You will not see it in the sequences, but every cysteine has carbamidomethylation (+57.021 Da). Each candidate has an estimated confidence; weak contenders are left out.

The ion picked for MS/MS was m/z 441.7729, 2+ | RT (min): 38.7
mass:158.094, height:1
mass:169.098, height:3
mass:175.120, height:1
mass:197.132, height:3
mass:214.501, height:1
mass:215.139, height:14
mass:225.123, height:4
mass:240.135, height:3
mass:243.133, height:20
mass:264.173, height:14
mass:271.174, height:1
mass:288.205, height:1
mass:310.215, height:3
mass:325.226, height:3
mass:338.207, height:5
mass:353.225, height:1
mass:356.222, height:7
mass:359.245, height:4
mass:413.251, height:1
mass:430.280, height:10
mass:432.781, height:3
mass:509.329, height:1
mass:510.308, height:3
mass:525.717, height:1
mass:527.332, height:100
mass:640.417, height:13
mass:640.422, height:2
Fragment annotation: 175.12 = y1 | 288.21 = y2 | 359.25 = y3 | 430.28 = y4 | 527.33 = y5 | 264.17 = y5^2 | 640.42 = y6 | 243.13 = b2 | 356.22 = b3 | 158.09 = y1-NH3 | 271.17 = y2-NH3 | 413.25 = y4-NH3 | 510.31 = y5-NH3 | 225.12 = b2-H2O | 338.21 = b3-H2O | 215.14 = a2 | 169.10 = int PA | 240.14 = int PAA
Proposed peptide: ELIPAAIR
P(correct): 0.99
Modified residues: none; Formula: C40H71N11O11; Monoisotopic mass: 881.5335 Da; Error: -2.5 ppm; Matched intensity: 91%; Cleavages seen: 6 of 7; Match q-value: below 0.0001; Taxon: Mus musculus

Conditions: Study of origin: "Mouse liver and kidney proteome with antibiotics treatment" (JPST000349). Species sampled: Mus musculus. Digestion: trypsin. Spectra were acquired on TripleTOF 5600.